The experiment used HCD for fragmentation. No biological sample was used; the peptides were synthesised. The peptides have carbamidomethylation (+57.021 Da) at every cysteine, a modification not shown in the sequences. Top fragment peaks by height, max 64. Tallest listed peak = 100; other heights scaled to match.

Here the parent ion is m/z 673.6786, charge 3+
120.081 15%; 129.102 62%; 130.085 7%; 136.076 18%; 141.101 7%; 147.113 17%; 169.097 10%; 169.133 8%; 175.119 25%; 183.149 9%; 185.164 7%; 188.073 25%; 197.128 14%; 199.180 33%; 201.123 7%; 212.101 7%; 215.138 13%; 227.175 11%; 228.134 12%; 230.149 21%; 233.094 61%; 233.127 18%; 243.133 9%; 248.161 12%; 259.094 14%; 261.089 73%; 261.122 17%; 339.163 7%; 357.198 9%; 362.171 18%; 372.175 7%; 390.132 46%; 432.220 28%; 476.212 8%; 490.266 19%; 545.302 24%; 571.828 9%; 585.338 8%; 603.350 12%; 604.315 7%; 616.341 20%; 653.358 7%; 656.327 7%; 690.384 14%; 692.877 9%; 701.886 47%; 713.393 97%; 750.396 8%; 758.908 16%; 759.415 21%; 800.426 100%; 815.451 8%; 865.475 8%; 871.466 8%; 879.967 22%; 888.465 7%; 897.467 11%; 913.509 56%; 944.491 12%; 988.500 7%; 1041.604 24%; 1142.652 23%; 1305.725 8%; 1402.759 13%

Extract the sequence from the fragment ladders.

A neutral mass of 2018.014 Da follows from the precursor at m/z 673.6786 with charge 3+.

Beginning at water plus a proton (19.018), read the y ions from the C-terminus:
y1 175.119: +156.101 = R
y 432.220: +257.101 = maybe A + W, or C(+57.02) + P, or E + Q; order not shown
y 545.302: +113.082 = L/I
y 616.341: +71.039 = A
y 713.393: +97.052 = P
y 800.426: +87.033 = S
y 913.509: +113.083 = L/I
y 1041.604: +128.095 = K
y 1142.652: +101.048 = T
y 1305.725: +163.073 = Y
y 1402.759: +97.034 = P
From the end of the y ladder to the whole peptide (MH+): 616.26 = unidentified residues

b series (read from the N-terminus; start 1.007, a proton):
b2 261.089: +260.082 = maybe E + M; order not shown
b3 390.132: +129.043 = E

From b 390.132, y 1402.759 and the neutral mass: 227.14 = maybe A + R, or L/I + N, or Q + V; order not shown

Putting the steps together: {260.082}E{227.14}PYTKLSPAL{257.101}R. This is not a full sequence. Each L may be isoleucine.

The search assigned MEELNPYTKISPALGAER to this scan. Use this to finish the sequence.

ME accounts for the 260.082 gap (calc. 260.083).
LN accounts for the 227.14 gap (calc. 227.127).
GAE accounts for the 257.101 gap (calc. 257.101).
Peptide mass: 2018.014 Da (calculated).

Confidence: 0.99
Ion assignments: imm. Y (136.08), int. PA-CO (141.10), int. PA (169.10), y1 (175.12), int. IS (201.12), int. NP (212.10), int. EL-CO (215.14), int. LN (228.13), int. TK (230.15), a2 (233.09), int. PY-CO (233.13), int. EL (243.13), int. EE (259.09), b2 (261.09), int. PY (261.12), y7++ (357.20), int. PYT (362.17), int. EEL (372.18), b3 (390.13), y4 (432.22), int. NPYT (476.21), int. PYTK (490.27), y5 (545.30), y11++ (571.83), int. PYTKI (603.35), y6 (616.34), y12++ (653.36), int. PYTKIS (690.38), y13-H2O++ (692.88), y13++ (701.89), y7 (713.39), y14-NH3++ (750.40), y14++ (758.91), y14++ isotope (759.42), y8 (800.43), y15++ (815.45), y16-NH3++ (871.47), y16++ (879.97), y9 (913.51), y17++ (944.49), y10 (1041.60), y11 (1142.65), y12 (1305.73), y13 (1402.76)